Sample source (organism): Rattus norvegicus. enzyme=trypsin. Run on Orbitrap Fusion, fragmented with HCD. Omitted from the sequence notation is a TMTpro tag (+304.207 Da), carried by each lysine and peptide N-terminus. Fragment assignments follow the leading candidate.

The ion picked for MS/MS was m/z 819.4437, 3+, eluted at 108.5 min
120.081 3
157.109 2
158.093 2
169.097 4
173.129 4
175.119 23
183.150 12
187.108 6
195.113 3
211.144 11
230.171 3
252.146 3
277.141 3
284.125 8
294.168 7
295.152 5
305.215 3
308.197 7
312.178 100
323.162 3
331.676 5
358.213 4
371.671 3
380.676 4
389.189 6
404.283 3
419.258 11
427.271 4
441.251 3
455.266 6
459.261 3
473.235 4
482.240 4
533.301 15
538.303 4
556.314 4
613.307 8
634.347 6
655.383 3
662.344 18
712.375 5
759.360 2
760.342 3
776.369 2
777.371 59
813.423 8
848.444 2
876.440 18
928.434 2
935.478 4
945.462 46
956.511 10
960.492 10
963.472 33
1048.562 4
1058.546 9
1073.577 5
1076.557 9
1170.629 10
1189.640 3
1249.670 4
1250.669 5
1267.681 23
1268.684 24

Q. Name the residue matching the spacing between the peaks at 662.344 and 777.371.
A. Spacing 115.027 -> aspartate (D), residue mass 115.027.

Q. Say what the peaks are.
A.
312.178	y2
777.371	b4
945.462	b6-H2O
963.472	b6
1268.684	b9-H2O
1267.681	y11
175.119	y1
662.344	b3
876.440	b5
533.301	b2
183.150	int IP-CO
419.258	b1
211.144	int IP
1170.629	y10
960.492	y8
1076.557	b7
1058.546	b7-H2O
813.423	y7
613.307	y5
294.168	y2-H2O
308.197	int IPP
634.347	y11 2+
455.266	int PPLF
187.108	int VS
1073.577	y9
712.375	y6
1250.669	y11-H2O 13C
295.152	y2-NH3
1249.670	y11-H2O
169.097	int VS-H2O
1048.562	a7
556.314	int PPLFT
935.478	a6
358.213	int PLF
760.342	b4-NH3
195.113	int PP
120.081	immonium F
459.261	int PLFT
655.383	int PPLFTV
305.215	cleaved tag
1189.640	b8
158.093	y1-NH3
157.109	y1-H2O
759.360	b4-H2O
848.444	a5

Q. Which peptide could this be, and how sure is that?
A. NNEDVSIIPPLFTVSVDHR
Match probability: 0.99

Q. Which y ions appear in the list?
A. y1, y2, y5, y6, y7, y8, y9, y10 and y11.

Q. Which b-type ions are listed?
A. b1, b2, b3, b4, b5, b6, b7 and b8.

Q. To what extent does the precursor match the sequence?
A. Referenced to the computed m/z of 819.4417, the error is +2.5 ppm.

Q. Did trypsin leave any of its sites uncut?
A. Count: 0.